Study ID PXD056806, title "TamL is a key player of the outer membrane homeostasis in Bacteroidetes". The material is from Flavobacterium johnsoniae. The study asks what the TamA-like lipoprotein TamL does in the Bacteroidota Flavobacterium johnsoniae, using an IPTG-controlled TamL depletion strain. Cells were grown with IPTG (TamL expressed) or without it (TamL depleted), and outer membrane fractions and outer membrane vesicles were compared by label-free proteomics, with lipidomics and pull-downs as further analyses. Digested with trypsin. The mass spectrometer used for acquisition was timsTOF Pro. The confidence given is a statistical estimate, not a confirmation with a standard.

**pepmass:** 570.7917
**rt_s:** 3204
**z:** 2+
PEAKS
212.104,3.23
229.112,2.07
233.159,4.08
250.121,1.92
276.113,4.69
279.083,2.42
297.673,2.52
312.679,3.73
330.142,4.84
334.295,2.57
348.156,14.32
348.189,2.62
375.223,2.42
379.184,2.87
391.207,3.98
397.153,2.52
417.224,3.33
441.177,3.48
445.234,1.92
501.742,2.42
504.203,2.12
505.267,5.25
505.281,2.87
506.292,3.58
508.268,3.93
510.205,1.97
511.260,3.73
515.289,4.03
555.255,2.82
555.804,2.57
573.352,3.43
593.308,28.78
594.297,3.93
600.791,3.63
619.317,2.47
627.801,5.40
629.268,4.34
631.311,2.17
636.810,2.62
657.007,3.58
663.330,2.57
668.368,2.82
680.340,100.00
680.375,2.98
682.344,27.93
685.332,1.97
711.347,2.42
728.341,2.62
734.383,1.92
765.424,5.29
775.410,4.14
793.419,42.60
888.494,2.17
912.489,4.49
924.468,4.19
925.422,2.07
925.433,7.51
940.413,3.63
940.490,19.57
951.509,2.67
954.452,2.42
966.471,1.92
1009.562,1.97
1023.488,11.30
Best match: EAFLSSTMVR [99%]
PTMs: none
Intensity explained: 51%
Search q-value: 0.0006
Source protein: Hydrogenase (BKM63_22915, A0A1J7CJ95)
Ions assigned: 330.142 [b3-H2O] | 348.156 [b3] | 348.189 [FLS internal] | 593.308 [y5] | 680.340 [y6] | 775.410 [y7-H2O] | 793.419 [y7] | 940.490 [y8] | 966.471 [b9]
Probable co-eluting peptide: AAHHHIEEVFTPFPVHGLDK, charge 4, m/z 571.04; its peaks: 375.223 [y3] | 668.368 [y6] | 765.424 [y7] | 912.489 [y8] | 925.433 [b8]